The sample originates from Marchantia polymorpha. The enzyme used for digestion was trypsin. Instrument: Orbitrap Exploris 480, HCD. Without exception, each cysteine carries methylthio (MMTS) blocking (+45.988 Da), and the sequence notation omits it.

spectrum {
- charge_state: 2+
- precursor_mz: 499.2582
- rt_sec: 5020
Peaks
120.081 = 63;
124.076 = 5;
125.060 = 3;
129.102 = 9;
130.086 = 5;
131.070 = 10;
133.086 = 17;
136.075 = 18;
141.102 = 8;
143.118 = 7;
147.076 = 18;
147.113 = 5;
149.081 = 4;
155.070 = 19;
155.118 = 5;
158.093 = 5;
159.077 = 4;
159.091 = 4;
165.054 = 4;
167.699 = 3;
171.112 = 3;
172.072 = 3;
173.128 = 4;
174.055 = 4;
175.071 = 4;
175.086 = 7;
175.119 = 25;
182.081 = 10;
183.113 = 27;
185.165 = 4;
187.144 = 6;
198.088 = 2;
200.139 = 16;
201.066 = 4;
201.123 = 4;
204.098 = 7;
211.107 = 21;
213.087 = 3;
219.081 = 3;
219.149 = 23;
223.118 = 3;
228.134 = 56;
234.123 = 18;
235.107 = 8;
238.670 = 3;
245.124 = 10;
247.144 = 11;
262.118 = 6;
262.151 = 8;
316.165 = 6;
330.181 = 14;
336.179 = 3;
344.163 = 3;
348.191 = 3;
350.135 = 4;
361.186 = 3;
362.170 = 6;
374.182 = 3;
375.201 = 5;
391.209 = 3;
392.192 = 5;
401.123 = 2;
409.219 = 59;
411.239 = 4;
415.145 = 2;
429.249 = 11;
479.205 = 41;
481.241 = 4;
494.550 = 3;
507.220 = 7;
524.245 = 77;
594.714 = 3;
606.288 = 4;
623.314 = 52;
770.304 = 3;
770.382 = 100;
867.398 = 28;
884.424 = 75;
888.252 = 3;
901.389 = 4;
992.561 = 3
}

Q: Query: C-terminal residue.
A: Arginine, R.

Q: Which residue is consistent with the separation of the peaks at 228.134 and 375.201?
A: gap=147.067; residue=phenylalanine (F); residue mass=147.068

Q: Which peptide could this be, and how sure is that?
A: INFVDFSR [very strong, 99%]

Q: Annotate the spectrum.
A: 120.081 immonium F, 158.093 y1-NH3, 175.119 y1, 200.139 a2, 211.107 b2-NH3, 219.149 int. FV-CO, 228.134 b2, 234.123 int. NF-CO, 235.107 int. FS, 245.124 y2-NH3, 247.144 int. FV, 262.118 int. NF, 262.151 y2, 350.135 int. DFS, 361.186 int. NFV, 362.170 int. FVD, 375.201 b3, 391.209 y3-H2O, 392.192 y3-NH3, 409.219 y3, 507.220 y4-NH3, 524.245 y4, 606.288 y5-NH3, 623.314 y5, 770.382 y6, 867.398 y7-NH3, 884.424 y7

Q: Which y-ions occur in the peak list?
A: y1, y2, y3, y4, y5, y6 and y7.